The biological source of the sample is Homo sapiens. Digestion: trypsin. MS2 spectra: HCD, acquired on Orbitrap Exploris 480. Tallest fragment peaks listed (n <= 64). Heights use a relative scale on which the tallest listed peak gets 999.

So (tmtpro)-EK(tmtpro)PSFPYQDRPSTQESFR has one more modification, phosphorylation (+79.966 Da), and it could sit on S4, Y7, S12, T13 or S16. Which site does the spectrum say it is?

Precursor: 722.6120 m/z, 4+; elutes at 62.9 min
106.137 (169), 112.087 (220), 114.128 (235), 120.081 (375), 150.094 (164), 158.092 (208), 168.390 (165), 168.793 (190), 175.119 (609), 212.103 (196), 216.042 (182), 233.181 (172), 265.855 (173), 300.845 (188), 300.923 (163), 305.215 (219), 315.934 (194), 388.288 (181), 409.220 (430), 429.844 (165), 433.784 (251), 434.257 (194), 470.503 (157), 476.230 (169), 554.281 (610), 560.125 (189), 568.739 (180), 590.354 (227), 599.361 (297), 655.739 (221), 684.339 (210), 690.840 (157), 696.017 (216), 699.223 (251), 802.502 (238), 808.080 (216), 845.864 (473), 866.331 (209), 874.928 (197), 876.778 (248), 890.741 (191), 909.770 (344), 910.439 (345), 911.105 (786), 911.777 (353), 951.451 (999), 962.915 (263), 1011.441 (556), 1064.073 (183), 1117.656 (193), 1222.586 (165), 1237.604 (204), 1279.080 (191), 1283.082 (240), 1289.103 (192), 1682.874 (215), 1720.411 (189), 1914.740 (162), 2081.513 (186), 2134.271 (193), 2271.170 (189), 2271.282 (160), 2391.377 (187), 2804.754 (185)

It sits on Y7: (tmtpro)-EK(tmtpro)PSFPY(ph)QDRPSTQESFR. Take b5²⁺ at 599.361 and y13²⁺ at 845.864: this evidence fits Y7 and not S4. A modification at Y7 accounts for y8²⁺ at 476.230, y9²⁺ at 554.281 and y8 at 951.451, whereas one at S12 does not. Putting the modification on Y7 matches y8²⁺ at 476.230, y9²⁺ at 554.281 and y8 at 951.451; putting it on T13 does not.

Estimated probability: 0.99
Fragment assignments: 175.119 y1; 409.220 y3; 951.451 y8; 476.230 y8²⁺; 554.281 y9²⁺; 1222.586 y10; 845.864 y13²⁺; 962.915 y15²⁺; 1011.441 y16²⁺; 434.257 b1; 433.784 b2²⁺; 599.361 b5²⁺; 158.092 y1-NH3; 590.354 b5-H2O²⁺; 112.087 immonium R-NH3; 120.081 immonium F; 216.042 immonium Y(ph); 305.215 intact tag